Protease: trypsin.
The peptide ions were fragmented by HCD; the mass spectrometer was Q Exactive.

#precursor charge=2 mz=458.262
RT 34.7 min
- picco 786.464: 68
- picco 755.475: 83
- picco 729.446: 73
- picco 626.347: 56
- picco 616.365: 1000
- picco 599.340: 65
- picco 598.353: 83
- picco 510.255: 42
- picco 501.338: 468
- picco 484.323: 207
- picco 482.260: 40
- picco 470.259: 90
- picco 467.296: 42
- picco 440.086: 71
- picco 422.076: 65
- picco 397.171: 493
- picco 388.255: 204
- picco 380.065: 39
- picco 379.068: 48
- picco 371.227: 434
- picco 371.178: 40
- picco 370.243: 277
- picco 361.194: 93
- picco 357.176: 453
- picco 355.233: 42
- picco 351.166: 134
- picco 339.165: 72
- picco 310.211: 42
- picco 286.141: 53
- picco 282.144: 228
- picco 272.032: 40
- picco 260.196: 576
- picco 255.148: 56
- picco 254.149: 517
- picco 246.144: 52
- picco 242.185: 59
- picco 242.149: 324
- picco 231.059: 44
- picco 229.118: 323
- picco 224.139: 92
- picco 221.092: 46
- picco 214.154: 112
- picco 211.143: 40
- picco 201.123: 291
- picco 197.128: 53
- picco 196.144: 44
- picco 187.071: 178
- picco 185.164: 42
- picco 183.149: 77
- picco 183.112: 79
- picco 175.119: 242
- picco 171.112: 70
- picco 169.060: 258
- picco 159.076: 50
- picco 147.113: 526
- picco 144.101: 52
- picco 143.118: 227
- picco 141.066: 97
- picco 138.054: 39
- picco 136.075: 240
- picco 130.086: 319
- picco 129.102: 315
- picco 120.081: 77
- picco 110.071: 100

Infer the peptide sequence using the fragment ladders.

Given a precursor m/z of 458.262 and a charge of 2+, the neutral mass equals 914.509 Da.

y ladder from the C-terminus, baseline water + proton = 19.018:
y1 147.113: +128.095 = K
y2 260.196: +113.083 = L/I
y3 388.255: +128.059 = Q
y4 501.338: +113.083 = L/I
y5 616.365: +115.027 = D
y6 729.446: +113.081 = L/I
y7 786.464: +57.018 = G
Step from the final y ion to the whole peptide (MH+): 129.05 = E

Matched to EGIDLQIK, 914.507 Da calc. The ladders do not distinguish L from I.

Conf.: 0.99
Identified fragments:
616.365: y5
260.196: y2
147.113: y1
397.171: b4-H2O
501.338: y4
357.176: DLQ internal
371.227: y3-NH3
242.149: LQ internal
229.118: ID internal
130.086: y1-NH3
129.102: y1-H2O
201.123: ID-CO internal
370.243: y3-H2O
169.060: b2-H2O
282.144: b3-H2O
143.118: GI-CO internal
388.255: y3
187.071: b2
214.154: LQ-CO internal
470.259: IDLQ internal
598.353: y5-H2O
729.446: y6
171.112: GI internal
786.464: y7
599.340: y5-NH3
242.185: y2-H2O
286.141: GID internal
159.076: a2
510.255: b5-H2O
355.233: LQI internal